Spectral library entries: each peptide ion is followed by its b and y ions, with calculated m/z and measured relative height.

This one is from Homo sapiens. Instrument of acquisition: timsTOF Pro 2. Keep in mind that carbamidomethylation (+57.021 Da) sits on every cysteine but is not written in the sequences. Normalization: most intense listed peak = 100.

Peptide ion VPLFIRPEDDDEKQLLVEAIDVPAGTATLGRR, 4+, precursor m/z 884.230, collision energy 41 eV
869.994 [100%] "y17++"
549.823 [61%] "y11++"
1218.636 [55%] "b21++"
990.565 [52%] "y19++"
607.336 [48%] "y12++"
500.288 [46%] "y10++"
813.452 [46%] "y16++"
926.536 [44%] "y18++"
699.397 [44%] "y14++"
663.878 [37%] "y13++"
955.007 [34%] "b16++"
1069.062 [28%] "b18++"
1004.541 [27%] "b17++"
763.918 [27%] "y15++"
777.894 [23%] "b13++"
1554.780 [20%] "b13+"
1067.588 [18%] "b9+"

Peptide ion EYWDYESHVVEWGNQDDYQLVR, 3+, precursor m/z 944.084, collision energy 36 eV
761.850 [100%] "y12++"
812.341 [96%] "b12++"
604.289 [91%] "y10++"
697.328 [85%] "y11++"
575.778 [75%] "y9++"
1019.416 [70%] "b16++"
594.219 [69%] "b4+"
719.302 [65%] "b11++"
1680.697 [63%] "b13+"
961.903 [62%] "b15++"
1207.570 [55%] "y10+"
479.193 [51%] "b3+"
274.187 [49%] "y2+"
757.283 [48%] "b5+"
678.393 [47%] "y5+"
1076.930 [47%] "b17++"
1328.567 [47%] "b21++"
973.357 [41%] "b7+"
886.325 [40%] "b6+"
387.271 [39%] "y3+"
897.873 [36%] "b14++"
1393.650 [36%] "y11+"
515.330 [32%] "y4+"
1036.506 [32%] "y8+"
1209.485 [31%] "b9+"
1437.596 [26%] "b11+"
793.420 [26%] "y6+"
908.447 [15%] "y7+"
1150.549 [14%] "y9+"
1037.485 [13%] "y17++"
518.757 [6%] "y8++"

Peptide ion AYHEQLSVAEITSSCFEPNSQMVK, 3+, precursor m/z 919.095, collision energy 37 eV
803.408 [100%] "y7+"
564.770 [42%] "b10++"
932.451 [39%] "y8+"
540.263 [38%] "y9++"
914.416 [32%] "y16++"
402.208 [31%] "y7++"
621.312 [28%] "b11++"
707.310 [27%] "y12++"
1128.532 [25%] "b10+"
715.352 [24%] "b13++"
671.836 [23%] "b12++"
1241.616 [21%] "b11+"
415.196 [20%] "b7++"
629.268 [20%] "b5+"
1079.519 [20%] "y9+"
663.794 [20%] "y11++"
829.384 [19%] "b7+"
1025.465 [19%] "b18++"
1082.486 [19%] "b19++"
500.248 [18%] "b9++"
928.452 [17%] "b8+"
466.729 [16%] "y8++"
999.489 [15%] "b9+"
878.898 [15%] "y15++"
246.181 [14%] "y2+"
464.730 [14%] "b8++"
1305.086 [13%] "b23++"
976.938 [12%] "b17++"
1342.664 [12%] "b12+"
757.834 [11%] "y13++"
372.167 [11%] "b3+"
706.355 [11%] "y6+"
814.376 [10%] "y14++"
1342.620 [10%] "y23++"
742.352 [10%] "b6+"
838.883 [8%] "b15++"
1514.661 [8%] "y13+"
1326.582 [7%] "y11+"
1413.614 [5%] "y12+"
912.417 [2%] "b16++"

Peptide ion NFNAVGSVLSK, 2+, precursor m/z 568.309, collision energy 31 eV
590.351 [100%] "y6+"
447.199 [85%] "b4+"
760.456 [65%] "y8+"
689.419 [58%] "y7+"
533.329 [49%] "y5+"
874.499 [49%] "y9+"

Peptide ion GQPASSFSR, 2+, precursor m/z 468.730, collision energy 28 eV
496.251 [100%] "y4+"
751.373 [87%] "y7+"
675.310 [73%] "b7+"
583.283 [65%] "y5+"
654.321 [40%] "y6+"